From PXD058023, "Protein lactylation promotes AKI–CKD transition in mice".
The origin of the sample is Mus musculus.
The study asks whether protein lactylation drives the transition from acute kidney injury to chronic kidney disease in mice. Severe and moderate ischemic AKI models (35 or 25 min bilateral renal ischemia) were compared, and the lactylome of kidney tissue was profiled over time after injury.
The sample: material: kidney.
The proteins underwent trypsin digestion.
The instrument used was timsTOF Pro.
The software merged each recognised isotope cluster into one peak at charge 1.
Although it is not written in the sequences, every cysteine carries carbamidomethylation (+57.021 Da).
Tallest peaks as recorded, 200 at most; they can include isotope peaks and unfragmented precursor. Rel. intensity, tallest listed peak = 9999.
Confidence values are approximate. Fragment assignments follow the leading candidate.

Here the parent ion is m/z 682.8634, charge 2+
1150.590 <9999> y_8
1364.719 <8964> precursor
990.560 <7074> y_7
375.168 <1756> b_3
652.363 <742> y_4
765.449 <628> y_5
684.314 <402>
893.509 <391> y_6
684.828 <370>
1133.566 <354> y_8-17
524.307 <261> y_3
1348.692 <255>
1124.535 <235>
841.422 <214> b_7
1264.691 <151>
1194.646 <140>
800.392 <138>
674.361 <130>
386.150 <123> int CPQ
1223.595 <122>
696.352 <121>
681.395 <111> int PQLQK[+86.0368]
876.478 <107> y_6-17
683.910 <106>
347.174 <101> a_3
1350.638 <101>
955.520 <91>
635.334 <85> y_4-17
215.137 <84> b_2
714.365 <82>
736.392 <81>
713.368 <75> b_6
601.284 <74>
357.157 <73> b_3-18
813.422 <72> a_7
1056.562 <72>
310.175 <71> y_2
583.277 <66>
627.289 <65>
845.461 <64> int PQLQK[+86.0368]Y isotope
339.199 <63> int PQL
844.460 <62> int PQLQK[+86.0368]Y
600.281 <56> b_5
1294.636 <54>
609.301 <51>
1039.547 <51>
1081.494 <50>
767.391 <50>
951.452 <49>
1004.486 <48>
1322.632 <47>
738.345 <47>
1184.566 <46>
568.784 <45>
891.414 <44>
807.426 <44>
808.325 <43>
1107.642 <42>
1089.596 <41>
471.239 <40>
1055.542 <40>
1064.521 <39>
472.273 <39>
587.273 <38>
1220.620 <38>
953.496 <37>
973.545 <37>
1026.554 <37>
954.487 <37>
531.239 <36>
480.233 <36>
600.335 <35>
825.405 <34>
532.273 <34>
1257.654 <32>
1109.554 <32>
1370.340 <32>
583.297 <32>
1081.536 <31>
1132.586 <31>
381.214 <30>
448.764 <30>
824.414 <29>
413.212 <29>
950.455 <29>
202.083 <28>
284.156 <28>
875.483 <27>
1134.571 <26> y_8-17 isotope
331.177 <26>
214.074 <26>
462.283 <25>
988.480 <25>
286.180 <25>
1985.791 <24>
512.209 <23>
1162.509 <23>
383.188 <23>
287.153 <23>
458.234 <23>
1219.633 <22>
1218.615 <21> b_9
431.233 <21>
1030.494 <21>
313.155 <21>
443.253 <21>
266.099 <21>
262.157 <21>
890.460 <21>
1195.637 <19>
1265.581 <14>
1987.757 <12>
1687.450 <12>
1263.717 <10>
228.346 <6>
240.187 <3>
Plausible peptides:
  TICPQLQK[+86.0368]YK, probability 0.90
Modified residues: hydroxyisobutyrylation on K8; Formula: C61H101N15O18S; Theoretical neutral mass: 1363.7170 Da; Precursor mass error: -3.5 ppm; Intensity explained: 86%; Bond coverage: 8 of 9; Protein: D-glutamate cyclase, mitochondrial (Dglucy, Q8BH86); Position in protein: 84-93; Organism: Mus musculus